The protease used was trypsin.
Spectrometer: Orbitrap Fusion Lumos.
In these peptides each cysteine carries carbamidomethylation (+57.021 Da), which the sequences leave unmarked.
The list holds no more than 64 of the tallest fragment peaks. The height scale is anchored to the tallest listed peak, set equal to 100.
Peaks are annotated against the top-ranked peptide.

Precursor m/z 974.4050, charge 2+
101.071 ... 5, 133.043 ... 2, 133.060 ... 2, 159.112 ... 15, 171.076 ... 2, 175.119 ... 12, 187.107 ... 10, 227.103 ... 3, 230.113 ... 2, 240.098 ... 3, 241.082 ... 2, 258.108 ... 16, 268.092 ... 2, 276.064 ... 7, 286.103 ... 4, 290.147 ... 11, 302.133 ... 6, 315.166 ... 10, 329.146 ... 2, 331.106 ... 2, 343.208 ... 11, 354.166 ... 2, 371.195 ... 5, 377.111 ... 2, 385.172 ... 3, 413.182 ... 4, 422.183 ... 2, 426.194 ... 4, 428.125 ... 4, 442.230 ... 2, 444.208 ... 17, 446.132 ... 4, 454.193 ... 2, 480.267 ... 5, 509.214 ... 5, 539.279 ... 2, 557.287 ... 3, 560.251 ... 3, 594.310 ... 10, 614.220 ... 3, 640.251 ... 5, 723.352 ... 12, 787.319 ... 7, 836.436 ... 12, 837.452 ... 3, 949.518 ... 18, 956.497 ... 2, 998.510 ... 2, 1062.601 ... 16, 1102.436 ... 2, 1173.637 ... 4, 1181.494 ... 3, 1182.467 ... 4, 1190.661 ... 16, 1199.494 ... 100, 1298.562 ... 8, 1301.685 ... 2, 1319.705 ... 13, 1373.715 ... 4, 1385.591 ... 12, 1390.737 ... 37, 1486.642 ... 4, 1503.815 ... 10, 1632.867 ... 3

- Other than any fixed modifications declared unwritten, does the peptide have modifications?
  No, nothing to report.

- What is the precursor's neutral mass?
  First m/z − 1.00728, then × 2: 1946.795 Da.

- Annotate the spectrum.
  175.12 is y1; 422.18 is y3; 509.21 is y4; 640.25 is y5; 787.32 is y6; 1102.44 is y8; 1199.49 is y9; 1298.56 is y10; 1385.59 is y11; 1486.64 is y12; 187.11 is b2; 302.13 is b3; 1181.49 is y9-H2O; 1182.47 is y9-NH3; 159.11 is a2; 377.11 is internal DCT; 413.18 is internal PEW; 560.25 is internal PEWF; 133.04 is imm(C(cam))

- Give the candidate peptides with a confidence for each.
  SVDCTSVPEWFMSSCR
How sure: confident, 99%

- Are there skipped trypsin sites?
  No missed sites.

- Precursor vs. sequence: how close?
  Theoretical m/z 974.4053; mass error -0.3 ppm.

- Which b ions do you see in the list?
  b2 and b3.

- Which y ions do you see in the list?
  y1, y3, y4, y5, y6, y8, y9, y10, y11 and y12.